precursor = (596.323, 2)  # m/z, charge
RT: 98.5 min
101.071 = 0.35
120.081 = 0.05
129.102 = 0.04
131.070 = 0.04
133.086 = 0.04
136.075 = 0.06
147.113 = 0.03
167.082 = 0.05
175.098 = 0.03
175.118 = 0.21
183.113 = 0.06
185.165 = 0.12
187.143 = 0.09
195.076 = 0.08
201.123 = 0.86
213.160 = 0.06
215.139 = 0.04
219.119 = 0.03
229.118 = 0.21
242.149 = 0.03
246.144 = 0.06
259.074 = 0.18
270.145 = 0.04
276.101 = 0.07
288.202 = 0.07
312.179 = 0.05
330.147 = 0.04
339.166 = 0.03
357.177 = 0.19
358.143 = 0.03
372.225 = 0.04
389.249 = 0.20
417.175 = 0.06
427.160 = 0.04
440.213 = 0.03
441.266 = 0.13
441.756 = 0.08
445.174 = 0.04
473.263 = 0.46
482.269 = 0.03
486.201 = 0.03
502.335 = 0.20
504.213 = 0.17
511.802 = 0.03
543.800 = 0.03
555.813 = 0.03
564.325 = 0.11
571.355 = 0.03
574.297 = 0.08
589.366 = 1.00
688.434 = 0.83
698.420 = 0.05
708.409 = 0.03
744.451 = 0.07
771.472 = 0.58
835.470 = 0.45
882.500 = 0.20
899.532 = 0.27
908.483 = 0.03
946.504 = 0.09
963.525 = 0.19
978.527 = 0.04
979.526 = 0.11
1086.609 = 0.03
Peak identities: 175.118 [y1 +R], 288.202 [y2 +L], 389.249 [y3 +T], 502.335 [y4 +L], 589.366 [y5 +S], 688.434 [y6 +V], 835.470 [y7 +M(ox)], 963.525 [y8 +Q], 482.269 [y8++], 229.118 [b2 +DL], 357.177 [b3 +Q], 504.213 [b4 +M(ox)], 372.225 [y3-NH3], 571.355 [y5-H2O], 771.472 [y7-CH4SO], 899.532 [y8-CH4SO], 946.504 [y8-NH3], 473.263 [y8-H2O++], 339.166 [b3-H2O], 440.213 [b4-CH4SO], 486.201 [b4-H2O], 201.123 [a2], 564.325 [p-CH4SO++], 187.143 [int LT-CO], 215.139 [int LT], 242.149 [int LQ], 276.101 [int QM(ox)], 101.071 [immonium Q]
Rank 1: DLQM(ox)VSLTLR
How sure: firm
Modified residues: oxidation on M4; Backbone bonds with an ion: 8 of 9; Source protein: Prohibitin-1 (PHB1, P40961); Protein's organism: Saccharomyces cerevisiae; Residues whose order the peaks leave open: D1-L2

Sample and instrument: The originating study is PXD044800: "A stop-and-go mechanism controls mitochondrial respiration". The biological material was derived from Saccharomyces cerevisiae. Recorded for this sample: material: mitochondria. Protease used: trypsin. Mass spectrometer: Orbitrap Exploris 480.